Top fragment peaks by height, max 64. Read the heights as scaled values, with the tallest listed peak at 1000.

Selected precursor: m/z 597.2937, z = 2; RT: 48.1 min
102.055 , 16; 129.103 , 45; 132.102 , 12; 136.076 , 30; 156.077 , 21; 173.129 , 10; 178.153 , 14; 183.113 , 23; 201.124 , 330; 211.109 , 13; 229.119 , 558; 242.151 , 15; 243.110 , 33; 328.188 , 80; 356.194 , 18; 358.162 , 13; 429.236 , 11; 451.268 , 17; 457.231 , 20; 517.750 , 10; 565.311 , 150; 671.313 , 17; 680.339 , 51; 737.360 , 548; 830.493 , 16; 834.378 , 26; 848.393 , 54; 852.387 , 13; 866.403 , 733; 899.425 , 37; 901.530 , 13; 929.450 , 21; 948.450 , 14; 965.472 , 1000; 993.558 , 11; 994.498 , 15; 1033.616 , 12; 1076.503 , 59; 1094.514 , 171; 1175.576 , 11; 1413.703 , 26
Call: VEVEGDNRYI
ID confidence: almost certain, 99%
Mods: none
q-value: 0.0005
Species: Homo sapiens
Observed mass: 1192.573 Da
Stretches of unproven order: none
Peak assignments:
y1 132.102
y3 451.268
y4 565.311
y5 680.339
y6 737.360
y7 866.403
y8 965.472
y9 1094.514
b2 229.119
b3 328.188
b4 457.231
b8 899.425
y7-H2O 848.393
y8-NH3 948.450
y9-H2O 1076.503
b2-H2O 211.109
a2 201.124
a4 429.236
int. EVE 358.162
Imm-E 102.055
Imm-Y 136.076

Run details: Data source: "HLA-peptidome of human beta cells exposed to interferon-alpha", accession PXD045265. In terms of species, the sample is from Homo sapiens. Sample details: strain: ECN90 beta-cell line; material: pancreatic beta cells; treatment: interferon-alpha; fraction: odd HPLC fractions pool. The workflow contained no protease digestion step. Analysis was carried out on Q Exactive HF.